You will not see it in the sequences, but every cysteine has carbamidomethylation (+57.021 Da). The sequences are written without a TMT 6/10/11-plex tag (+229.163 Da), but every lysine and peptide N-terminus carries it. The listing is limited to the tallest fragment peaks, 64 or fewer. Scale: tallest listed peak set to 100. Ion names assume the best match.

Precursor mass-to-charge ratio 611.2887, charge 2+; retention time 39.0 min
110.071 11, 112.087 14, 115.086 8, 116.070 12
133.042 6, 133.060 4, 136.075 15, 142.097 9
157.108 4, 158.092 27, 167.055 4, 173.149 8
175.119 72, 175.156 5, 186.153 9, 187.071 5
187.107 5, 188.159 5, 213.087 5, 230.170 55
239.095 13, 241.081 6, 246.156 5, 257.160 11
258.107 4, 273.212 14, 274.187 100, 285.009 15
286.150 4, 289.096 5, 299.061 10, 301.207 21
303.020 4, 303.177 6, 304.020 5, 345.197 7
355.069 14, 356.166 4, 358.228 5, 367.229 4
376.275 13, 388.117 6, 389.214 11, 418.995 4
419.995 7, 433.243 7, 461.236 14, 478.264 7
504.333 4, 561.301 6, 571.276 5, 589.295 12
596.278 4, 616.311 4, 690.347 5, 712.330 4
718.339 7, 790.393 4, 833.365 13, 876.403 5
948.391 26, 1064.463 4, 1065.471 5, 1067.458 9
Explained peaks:
mz,ion
112.087,immonium R-17
133.042,immonium C(cam)
157.108,y1-18
158.092,y1-17
175.119,y1
230.170,intact tag
257.160,y2-17
258.107,internal-QE
273.212,a1
274.187,y2
289.096,internal-CQ
301.207,b1
389.214,y3
433.243,a2
461.236,b2
561.301,a3
589.295,b3
690.347,a4
718.339,b4
833.365,b5
948.391,b6
First choice: ACQEDDVR (confidence 99%)
PTMs: only the fixed ones; Elemental formula: C45[13C]4H81N14[15N]O19S; Precursor mass error: -2.4 ppm; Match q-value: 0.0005; Source protein: Integrator complex subunit 3 (INTS3, Q68E01); Protein positions: 730-737; Organism: Homo sapiens

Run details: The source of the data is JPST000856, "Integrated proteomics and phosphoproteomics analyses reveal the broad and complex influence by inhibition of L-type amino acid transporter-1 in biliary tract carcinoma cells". Sample: Homo sapiens. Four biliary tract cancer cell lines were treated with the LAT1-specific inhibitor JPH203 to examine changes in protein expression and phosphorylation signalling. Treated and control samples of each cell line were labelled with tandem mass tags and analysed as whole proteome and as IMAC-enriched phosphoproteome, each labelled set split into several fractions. Recorded for this sample: strain: KKU-055; material: biliary tract cancer cells; extract: whole proteome. Digestion protease: trypsin. Spectrometer: Q Exactive.